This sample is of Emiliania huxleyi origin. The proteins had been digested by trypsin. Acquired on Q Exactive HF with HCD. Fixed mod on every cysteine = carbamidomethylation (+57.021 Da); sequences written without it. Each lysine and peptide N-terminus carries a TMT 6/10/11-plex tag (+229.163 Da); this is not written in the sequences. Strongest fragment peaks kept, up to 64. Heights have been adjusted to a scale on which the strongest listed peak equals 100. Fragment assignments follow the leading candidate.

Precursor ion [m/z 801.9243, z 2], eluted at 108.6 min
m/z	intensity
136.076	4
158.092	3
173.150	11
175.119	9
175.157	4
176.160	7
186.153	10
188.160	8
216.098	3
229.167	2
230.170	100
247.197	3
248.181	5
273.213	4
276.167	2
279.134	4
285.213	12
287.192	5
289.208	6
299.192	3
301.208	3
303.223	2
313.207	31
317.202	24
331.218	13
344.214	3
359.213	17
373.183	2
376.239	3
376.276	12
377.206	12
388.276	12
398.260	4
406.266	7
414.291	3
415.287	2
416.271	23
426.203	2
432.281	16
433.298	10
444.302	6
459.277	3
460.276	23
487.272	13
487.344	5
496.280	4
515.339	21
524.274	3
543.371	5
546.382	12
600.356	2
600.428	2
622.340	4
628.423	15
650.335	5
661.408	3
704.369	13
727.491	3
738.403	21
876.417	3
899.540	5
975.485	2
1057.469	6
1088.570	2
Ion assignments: y1 at 376.28, y2 at 433.30, y3 at 546.38, y4 at 661.41, b1 at 359.21, b2 at 487.27, b3 at 650.34, b6 at 1057.47, y2-H2O at 415.29, y2-NH3 at 416.27, a1 at 331.22, a2 at 459.28, a3 at 622.34, Y immonium at 136.08, whole tag at 230.17
Top candidate: EQYYEDLGK
Match confidence: almost certain
Modified residues: only the fixed ones; Chemical formula: C67[13C]8H113N13[15N]2O23; Precursor mass error: -0.1 ppm; Share of listed intensity explained: 39%; Cleavages seen: 7 of 8; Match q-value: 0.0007; Precursor neutral mass: 1601.834 Da; Order not shown by the fragments: Y4-E5
Probable co-eluting peptide: SVVLVGDVGGTNTR (2+), giving y1 at 175.12, y2 at 276.17, b3 at 515.34, b4 at 628.42, y7 at 704.37, b5 at 727.49, y9 at 876.42, b7 at 899.54, y10 at 975.49, y11 at 1088.57